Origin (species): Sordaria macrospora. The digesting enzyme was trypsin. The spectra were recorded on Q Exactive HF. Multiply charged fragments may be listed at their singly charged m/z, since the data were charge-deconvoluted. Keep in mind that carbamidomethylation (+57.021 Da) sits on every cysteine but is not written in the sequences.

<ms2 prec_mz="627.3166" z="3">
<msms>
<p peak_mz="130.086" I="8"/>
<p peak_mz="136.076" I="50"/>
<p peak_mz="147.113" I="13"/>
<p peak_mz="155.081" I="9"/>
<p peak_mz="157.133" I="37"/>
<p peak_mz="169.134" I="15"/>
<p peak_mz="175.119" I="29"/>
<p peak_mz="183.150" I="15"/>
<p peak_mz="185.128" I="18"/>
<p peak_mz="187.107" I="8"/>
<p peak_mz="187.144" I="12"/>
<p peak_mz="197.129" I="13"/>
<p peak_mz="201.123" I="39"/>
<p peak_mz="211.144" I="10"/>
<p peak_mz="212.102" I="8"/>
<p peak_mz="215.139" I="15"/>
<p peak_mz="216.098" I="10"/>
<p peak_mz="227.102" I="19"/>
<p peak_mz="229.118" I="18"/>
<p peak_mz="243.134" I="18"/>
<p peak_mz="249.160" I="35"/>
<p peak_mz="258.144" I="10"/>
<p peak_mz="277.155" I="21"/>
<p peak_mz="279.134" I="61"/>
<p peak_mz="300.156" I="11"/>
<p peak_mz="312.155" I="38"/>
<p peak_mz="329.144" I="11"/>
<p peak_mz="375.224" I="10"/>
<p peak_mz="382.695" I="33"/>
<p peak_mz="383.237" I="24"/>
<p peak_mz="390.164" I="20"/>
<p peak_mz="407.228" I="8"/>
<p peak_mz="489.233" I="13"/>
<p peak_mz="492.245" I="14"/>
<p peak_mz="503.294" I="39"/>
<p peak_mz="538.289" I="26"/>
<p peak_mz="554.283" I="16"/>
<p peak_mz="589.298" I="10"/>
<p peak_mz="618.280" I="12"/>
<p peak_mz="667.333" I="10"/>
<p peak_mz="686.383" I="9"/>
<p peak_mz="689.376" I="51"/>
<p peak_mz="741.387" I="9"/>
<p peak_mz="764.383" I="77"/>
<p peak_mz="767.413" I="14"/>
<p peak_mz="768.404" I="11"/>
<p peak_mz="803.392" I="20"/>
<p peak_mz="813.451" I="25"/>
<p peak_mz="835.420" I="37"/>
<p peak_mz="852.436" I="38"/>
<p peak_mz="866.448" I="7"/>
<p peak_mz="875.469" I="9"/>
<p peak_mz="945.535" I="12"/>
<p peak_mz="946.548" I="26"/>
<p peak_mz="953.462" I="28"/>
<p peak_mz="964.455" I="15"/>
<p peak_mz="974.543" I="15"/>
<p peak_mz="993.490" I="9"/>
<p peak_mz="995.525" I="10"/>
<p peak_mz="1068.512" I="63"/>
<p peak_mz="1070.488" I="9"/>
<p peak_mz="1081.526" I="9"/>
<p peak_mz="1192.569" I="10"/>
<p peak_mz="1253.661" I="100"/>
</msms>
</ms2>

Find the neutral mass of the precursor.
Mass (neutral) 1878.928 Da, computed as (m/z − 1.00728) × 3.

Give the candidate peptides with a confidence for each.
YISQPVDLEAPEYVEK (99%)

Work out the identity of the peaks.
130.086 (y1-NH3), 136.076 (immonium Y), 147.113 (y1), 249.160 (a2), 258.144 (y2-H2O), 277.155 (b2), 312.155 (int(PVD)), 375.224 (y3), 382.695 (y6²⁺), 390.164 (int(PEY)), 489.233 (int(PEYV)), 492.245 (b4), 538.289 (y4), 554.283 (int(PVDLE)), 589.298 (b5), 618.280 (int(PEYVE)), 667.333 (y5), 764.383 (y6), 803.392 (b7), 835.420 (y7), 964.455 (y8), 1192.569 (y10)

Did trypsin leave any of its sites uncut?
Missed sites: 0.

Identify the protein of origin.
Protein PBN1 (SMACR_08100, A0A8S8ZMP2), residues 361 to 376.

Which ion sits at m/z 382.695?
The peak at m/z 382.695 is assigned to y6²⁺, which represents the last 6 residues (PEYVEK), charge 2+.